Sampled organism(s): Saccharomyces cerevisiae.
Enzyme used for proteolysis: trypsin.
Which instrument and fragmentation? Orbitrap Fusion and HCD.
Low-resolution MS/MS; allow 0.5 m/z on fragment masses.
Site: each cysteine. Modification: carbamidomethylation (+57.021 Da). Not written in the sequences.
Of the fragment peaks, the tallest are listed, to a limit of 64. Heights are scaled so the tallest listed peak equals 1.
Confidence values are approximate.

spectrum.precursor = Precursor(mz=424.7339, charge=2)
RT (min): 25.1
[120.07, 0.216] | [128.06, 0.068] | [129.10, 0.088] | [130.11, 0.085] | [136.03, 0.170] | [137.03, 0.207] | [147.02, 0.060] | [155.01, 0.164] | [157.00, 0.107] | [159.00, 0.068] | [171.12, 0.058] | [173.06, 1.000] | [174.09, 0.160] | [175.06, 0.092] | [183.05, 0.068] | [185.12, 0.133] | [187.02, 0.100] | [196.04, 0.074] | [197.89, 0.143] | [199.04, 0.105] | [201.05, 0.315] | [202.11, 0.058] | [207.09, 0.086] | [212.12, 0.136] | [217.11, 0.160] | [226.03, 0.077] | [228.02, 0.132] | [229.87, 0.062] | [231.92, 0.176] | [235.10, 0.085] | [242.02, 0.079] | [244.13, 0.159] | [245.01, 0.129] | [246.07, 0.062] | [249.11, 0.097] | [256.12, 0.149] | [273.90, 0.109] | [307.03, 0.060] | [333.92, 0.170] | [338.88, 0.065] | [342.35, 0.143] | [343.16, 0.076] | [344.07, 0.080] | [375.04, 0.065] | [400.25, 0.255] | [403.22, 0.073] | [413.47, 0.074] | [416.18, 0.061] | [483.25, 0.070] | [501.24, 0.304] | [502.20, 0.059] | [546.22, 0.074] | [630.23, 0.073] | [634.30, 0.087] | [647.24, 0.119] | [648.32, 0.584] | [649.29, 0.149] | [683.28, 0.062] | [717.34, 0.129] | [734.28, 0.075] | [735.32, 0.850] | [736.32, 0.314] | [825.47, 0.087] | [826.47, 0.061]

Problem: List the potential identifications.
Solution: ISFTGSTK[Label:13C(6)15N(2)]
Assignment confidence: very high, 99%

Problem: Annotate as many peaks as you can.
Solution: {"immonium F": 120.07, "y1-18": 137.03, "y1": 155.01, "a2": 173.06, "b2-18": 183.05, "b2": 201.05, "y2": 256.12, "y3": 343.16, "y4": 400.25, "y5-18": 483.25, "y5": 501.24, "y5 iso1": 502.20, "y6-18": 630.23, "y6": 648.32, "y6 iso1": 649.29, "y7-18": 717.34, "y7": 735.32, "y7 iso1": 736.32}

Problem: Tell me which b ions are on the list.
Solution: b2.

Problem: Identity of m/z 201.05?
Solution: That's b2 at m/z 201.05, in other words the first 2 residues (IS), charge 1+.

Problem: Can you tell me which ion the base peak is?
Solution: m/z 173.06 = a2; the first 2 residues (IS), charge 1+, minus CO.